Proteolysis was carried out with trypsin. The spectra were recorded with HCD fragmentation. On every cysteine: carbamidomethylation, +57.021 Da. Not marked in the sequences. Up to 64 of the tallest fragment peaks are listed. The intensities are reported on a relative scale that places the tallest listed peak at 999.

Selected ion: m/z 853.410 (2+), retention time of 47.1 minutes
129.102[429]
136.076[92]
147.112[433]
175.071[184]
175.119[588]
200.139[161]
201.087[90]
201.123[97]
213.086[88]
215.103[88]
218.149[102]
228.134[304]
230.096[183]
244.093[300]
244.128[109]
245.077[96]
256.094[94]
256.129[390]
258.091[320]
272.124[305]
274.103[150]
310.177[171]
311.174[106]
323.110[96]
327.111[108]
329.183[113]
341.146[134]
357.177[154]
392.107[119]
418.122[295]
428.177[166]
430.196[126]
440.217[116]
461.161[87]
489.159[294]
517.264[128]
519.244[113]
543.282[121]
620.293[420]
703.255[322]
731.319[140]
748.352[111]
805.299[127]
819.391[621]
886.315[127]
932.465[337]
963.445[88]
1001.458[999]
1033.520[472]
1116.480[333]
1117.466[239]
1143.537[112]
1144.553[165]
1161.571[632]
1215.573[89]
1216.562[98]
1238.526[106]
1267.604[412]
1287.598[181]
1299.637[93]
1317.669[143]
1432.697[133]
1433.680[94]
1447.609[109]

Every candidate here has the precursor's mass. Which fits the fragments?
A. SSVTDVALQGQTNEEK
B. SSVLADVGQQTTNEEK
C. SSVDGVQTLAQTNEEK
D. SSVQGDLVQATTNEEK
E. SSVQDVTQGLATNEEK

Selected: C, SSVDGVQTLAQTNEEK. Ion matches (b and y): 6 for A, 5 for B, 12 for C, 5 for D and 5 for E.

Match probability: 99%
Marked peaks: 129.10 y1-H2O+ | 147.11 y1+ | 175.07 b2+ | 256.13 b3-H2O+ | 272.12 int VDG | 311.17 int VQT-H2O | 329.18 int VQT | 428.18 b5-H2O+ | 517.26 y9++ | 519.24 y4+ | 620.29 y5+ | 731.32 y6-NH3+ | 748.35 y6+ | 819.39 y7+ | 932.47 y8+ | 1033.52 y9+ | 1144.55 y10-NH3+ | 1161.57 y10+ | 1299.64 y12-H2O+ | 1317.67 y12+ | 1432.70 y13+
Likely interfering peptide: PCCAVDPIENEEDR (2+, m/z 852.35): 175.12 y1+ | 258.09 b2+ | 418.12 b3+ | 489.16 b4+ | 703.26 b6+ | 1001.46 y8+ | 1116.48 y9+